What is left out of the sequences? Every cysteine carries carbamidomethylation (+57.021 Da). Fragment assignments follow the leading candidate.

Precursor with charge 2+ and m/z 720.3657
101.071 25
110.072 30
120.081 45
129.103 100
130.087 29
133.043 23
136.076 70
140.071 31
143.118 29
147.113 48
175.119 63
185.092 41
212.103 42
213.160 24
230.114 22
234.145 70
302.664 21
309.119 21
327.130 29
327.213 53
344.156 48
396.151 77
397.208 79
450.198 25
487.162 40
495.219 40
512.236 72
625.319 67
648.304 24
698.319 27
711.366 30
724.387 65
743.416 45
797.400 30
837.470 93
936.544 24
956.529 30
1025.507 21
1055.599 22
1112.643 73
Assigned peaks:
- 147.113: y1+ +K
- 234.145: y2+ +S
- 397.208: y3+ +Y
- 512.236: y4+ +D
- 625.319: y5+ +I
- 724.387: y6+ +V
- 837.470: y7+ +L
- 936.544: y8+ +V
- 230.114: b2+ +QT
- 344.156: b3+ +N
- 129.103: y1-H2O+
- 130.087: y1-NH3+
- 212.103: b2-H2O+
- 327.130: b3-NH3+
- 487.162: b4-NH3+
- 797.400: b7-H2O+
- 1025.507: b9-H2O+
- 101.071: a1+
- 213.160: int VL
- 133.043: Imm-C(cam)
- 136.076: Imm-Y
Likeliest peptide: QTNCVLVIDYSK (99%)
Chemical formula: C62H102N16O21S
Calculated monoisotopic mass: 1438.7126 Da
Error: +2.9 ppm
Intensity explained: 58%
Bond coverage: 10 of 11
From protein: Fimbrin (EmuJ_000786800, A0A068Y664)
Position in protein: 448-459
Taxon: Echinococcus multilocularis
Measured neutral mass: 1438.717 Da

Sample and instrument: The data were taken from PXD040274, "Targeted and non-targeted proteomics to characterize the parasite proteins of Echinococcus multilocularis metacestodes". The biological material was derived from Echinococcus multilocularis. Protease used: trypsin. Fragmented using HCD.